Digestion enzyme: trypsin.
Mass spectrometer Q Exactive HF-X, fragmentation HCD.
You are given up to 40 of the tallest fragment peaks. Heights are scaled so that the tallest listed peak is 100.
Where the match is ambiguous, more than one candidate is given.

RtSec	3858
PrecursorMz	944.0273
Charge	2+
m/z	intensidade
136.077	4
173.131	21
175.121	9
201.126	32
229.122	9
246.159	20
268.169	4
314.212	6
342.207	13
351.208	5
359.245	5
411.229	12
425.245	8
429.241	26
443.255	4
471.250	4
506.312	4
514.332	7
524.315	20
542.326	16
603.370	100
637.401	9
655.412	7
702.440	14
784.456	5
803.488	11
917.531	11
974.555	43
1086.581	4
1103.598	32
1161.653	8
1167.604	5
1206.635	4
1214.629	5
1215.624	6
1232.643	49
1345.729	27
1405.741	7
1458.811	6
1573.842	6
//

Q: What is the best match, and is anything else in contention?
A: TVLDLLEEGNTVPFIAR, 0.99

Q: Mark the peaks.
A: 603.370 [y5] | 1232.643 [y11] | 974.555 [y9] | 201.126 [b2] | 1103.598 [y10] | 1345.729 [y12] | 429.241 [b4] | 173.131 [a2] | 524.315 [b5-H2O] | 246.159 [y2] | 542.326 [b5] | 702.440 [y6] | 342.207 [LDL internal] | 411.229 [b4-H2O] | 917.531 [y8] | 803.488 [y7] | 175.121 [y1] | 637.401 [b6-H2O] | 229.122 [LD internal] | 655.412 [b6] | 514.332 [a5] | 1573.842 [y14] | 1215.624 [y11-NH3] | 1458.811 [y13] | 314.212 [b3] | 1214.629 [y11-H2O] | 359.245 [y3] | 1167.604 [b11-H2O] | 784.456 [b7] | 1086.581 [y10-NH3] | 471.250 [DLLE internal] | 506.312 [y4]

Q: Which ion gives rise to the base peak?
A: The ion observed at m/z 603.370 is y5. It represents the last 5 residues (PFIAR), charge 1+.

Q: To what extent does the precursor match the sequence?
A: The error is +13.3 ppm, given a calculated m/z of 944.0147.